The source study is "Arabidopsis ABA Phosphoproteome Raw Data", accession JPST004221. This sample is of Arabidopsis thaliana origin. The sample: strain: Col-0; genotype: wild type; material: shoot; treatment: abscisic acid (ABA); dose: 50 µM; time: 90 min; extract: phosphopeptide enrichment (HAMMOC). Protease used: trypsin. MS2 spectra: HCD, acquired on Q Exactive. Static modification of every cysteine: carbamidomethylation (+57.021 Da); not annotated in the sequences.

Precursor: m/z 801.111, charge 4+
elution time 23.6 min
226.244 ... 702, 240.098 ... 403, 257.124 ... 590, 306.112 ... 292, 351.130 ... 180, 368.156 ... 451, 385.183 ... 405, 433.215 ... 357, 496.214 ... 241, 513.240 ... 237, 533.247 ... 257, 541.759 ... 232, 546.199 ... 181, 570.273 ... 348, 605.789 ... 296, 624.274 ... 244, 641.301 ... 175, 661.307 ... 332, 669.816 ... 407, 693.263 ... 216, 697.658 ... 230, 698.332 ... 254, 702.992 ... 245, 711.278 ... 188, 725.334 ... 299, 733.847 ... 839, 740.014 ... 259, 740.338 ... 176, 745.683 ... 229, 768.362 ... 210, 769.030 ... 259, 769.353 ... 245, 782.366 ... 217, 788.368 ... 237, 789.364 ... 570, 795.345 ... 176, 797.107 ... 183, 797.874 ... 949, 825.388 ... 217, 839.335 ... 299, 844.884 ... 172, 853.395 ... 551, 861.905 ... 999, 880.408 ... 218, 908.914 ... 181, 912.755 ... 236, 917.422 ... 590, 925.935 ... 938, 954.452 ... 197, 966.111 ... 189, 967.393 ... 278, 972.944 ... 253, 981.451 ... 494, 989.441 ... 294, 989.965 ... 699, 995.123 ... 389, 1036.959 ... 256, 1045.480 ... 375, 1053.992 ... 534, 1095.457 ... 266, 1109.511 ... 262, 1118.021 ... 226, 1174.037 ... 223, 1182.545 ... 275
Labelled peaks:
433.22  y4
570.27  y5
698.33  y6
954.45  y8
541.76  y9^2
605.79  y10^2
669.82  y11^2
733.85  y12^2
797.87  y13^2
861.91  y14^2
925.94  y15^2
989.97  y16^2
1053.99  y17^2
702.99  y17^3
1118.02  y18^2
745.68  y18^3
788.37  y19^3
966.11  y25^3
995.12  y26^3
306.11  b3
711.28  b8
839.34  b9
967.39  b10
1095.46  b11
533.25  y9-NH3^2
661.31  y11-NH3^2
725.33  y12-NH3^2
789.36  y13-NH3^2
853.40  y14-NH3^2
917.42  y15-NH3^2
981.45  y16-NH3^2
1045.48  y17-NH3^2
1109.51  y18-NH3^2
546.20  b7-H2O
693.26  b8-H2O
257.12  internal QQ
385.18  internal QQQ
513.24  internal QQQQ
Suggested sequence: SMSGSGGFQQQQQQQQQQQQQQQHGNSR
Certainty: 0.99
Modified residues: none
Molecular formula: C125H197N49O49S
Calculated monoisotopic mass: 3200.4150 Da
Matched intensity: 70%
Cleavages seen: 18 of 27